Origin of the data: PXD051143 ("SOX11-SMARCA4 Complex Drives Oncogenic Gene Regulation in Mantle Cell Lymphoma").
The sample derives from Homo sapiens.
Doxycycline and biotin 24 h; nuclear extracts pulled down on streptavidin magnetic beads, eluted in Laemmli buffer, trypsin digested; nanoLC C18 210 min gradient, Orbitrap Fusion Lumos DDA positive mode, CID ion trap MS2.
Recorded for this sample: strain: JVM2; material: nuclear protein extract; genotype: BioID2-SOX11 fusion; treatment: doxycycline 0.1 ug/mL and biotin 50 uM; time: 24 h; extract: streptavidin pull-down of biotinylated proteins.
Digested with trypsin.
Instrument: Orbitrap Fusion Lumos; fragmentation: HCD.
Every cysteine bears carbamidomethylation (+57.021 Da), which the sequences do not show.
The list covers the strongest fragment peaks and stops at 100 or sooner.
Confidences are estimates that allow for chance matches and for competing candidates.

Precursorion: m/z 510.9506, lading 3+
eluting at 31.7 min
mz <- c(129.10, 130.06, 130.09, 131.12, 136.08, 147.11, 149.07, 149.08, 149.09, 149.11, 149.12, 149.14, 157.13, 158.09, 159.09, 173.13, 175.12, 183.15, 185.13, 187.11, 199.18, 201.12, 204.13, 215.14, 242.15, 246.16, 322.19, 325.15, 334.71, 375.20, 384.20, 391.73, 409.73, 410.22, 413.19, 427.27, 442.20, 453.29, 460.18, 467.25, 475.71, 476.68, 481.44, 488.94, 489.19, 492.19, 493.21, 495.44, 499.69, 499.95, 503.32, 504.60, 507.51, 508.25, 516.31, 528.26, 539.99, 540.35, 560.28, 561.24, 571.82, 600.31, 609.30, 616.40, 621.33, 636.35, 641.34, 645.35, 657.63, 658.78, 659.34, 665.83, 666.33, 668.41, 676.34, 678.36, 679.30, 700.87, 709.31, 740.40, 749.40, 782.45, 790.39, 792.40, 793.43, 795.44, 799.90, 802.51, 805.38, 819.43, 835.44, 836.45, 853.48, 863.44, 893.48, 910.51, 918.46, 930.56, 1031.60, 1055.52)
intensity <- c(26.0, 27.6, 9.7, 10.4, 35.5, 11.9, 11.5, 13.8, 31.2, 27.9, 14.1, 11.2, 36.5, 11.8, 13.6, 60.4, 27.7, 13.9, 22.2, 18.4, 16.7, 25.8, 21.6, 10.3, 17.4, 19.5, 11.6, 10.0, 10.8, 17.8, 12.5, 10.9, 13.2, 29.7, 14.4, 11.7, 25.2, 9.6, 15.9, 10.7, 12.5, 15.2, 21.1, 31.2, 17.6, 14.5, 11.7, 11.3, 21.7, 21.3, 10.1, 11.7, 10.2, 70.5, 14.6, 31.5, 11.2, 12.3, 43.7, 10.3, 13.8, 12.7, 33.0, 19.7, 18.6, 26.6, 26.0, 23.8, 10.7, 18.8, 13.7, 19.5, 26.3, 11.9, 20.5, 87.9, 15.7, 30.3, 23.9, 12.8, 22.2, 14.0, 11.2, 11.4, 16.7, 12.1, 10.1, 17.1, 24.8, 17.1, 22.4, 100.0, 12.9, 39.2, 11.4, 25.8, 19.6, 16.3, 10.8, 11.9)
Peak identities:
175.12,y1
322.19,y2
508.25,y4
621.33,y5
678.36,y6
749.40,y7
375.20,y7^2
863.44,y8
427.27,b4
540.35,b5
668.41,b6
334.71,b6^2
782.45,b7
391.73,b7^2
853.48,b8
910.51,b9
158.09,y1-NH3
893.48,b9-NH3
242.15,int. AGL
Ranked matches:
1. KVAQIQNAGLGEFR [confident]
Modified residues: none | Precursor mass error: -0.9 ppm | Share of listed intensity explained: 22% | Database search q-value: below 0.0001 | Taxon: Homo sapiens | Measured neutral mass: 1529.830 Da | Order not shown by the fragments: K1-Q4, G11-E12